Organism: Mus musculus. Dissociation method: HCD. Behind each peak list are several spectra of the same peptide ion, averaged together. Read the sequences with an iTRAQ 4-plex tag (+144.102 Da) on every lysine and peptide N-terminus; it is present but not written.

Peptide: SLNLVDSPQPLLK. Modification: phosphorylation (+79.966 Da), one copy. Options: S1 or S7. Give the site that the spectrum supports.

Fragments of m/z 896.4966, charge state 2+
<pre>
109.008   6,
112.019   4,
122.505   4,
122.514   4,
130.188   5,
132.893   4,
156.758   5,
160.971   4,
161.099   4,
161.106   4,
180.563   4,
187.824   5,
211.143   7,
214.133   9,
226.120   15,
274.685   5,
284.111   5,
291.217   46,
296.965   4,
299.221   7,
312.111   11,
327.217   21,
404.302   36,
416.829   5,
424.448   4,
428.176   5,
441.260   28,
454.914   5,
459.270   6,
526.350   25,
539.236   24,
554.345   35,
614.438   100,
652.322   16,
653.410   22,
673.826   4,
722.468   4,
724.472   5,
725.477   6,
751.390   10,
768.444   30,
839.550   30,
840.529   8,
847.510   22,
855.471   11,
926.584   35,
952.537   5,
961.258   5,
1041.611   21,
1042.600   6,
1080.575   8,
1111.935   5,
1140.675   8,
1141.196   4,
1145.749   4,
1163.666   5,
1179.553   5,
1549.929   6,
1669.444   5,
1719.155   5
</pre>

What is seen for b3 at 539.236, y7 at 926.584 and y8 at 1041.611 fits S1 and does not fit S7. The modified residue is S1: S(ph)LNLVDSPQPLLK.

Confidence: secure
Annotation:
PL internal: 211.143
PQ internal: 226.120
a1: 284.111
y1: 291.217
b1: 312.111
b2-H3PO4: 327.217
y2: 404.302
DSPQ internal: 428.176
b3-H3PO4: 441.260
b3: 539.236
b4-H3PO4: 554.345
y4: 614.438
b4: 652.322
b5-H3PO4: 653.410
y5-NH3: 725.477
b5: 751.390
b6-H3PO4: 768.444
y6: 839.550
p-H3PO4++: 847.510
b7-H3PO4: 855.471
y7: 926.584
y8: 1041.611
y8 isotope: 1042.600
y9: 1140.675